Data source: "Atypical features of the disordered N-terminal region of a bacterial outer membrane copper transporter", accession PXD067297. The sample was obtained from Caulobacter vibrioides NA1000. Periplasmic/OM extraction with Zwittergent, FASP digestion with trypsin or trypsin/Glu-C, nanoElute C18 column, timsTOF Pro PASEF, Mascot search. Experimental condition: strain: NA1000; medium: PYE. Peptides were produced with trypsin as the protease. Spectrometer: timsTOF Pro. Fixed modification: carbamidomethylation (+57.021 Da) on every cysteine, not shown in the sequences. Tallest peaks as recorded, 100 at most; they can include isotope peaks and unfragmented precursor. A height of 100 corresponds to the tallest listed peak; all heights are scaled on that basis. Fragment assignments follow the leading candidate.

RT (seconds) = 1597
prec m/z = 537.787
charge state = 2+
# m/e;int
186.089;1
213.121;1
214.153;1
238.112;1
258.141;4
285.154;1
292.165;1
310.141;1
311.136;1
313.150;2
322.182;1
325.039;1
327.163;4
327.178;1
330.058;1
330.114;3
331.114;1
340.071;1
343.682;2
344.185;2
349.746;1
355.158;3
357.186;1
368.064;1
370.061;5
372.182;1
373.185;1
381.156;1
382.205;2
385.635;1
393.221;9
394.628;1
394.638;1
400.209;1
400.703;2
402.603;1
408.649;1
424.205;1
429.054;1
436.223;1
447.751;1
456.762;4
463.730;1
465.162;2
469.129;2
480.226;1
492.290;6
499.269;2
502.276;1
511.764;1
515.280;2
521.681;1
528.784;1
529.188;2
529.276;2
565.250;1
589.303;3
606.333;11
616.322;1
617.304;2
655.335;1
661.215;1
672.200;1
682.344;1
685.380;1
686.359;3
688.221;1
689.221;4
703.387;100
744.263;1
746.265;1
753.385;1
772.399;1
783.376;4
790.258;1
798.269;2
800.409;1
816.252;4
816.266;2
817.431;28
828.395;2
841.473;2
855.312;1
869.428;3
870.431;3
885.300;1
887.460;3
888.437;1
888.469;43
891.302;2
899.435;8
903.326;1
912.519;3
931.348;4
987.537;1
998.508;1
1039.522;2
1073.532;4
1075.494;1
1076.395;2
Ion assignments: 322.182: y2, 393.221: y3, 492.290: y4, 606.333: y5, 703.387: y6, 817.431: y7, 888.469: y8, 987.537: y9, 258.141: b3, 372.182: b4, 682.344: b7, 753.385: b8, 589.303: y5-17, 686.359: y6-17, 343.682: y6-17(2+), 800.409: y7-17, 400.703: y7-17(2+), 436.223: y8-17(2+), 355.158: b4-17, 528.784: p-18(2+), 529.276: p-17(2+), 285.154: int(VAN), 382.205: int(VANP), 344.185: y6-17(2+) 13C
Ranking:
- SVANPNVAFR	near certain
Modified residues: none
Chemical formula: C47H75N15O14
Matched intensity: 64%
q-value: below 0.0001
Source protein: Vitamin B12 receptor (CCNA_01826, A0A0H3C7I0)
Position in protein: 358-367
Specificity: one end was not made by the enzyme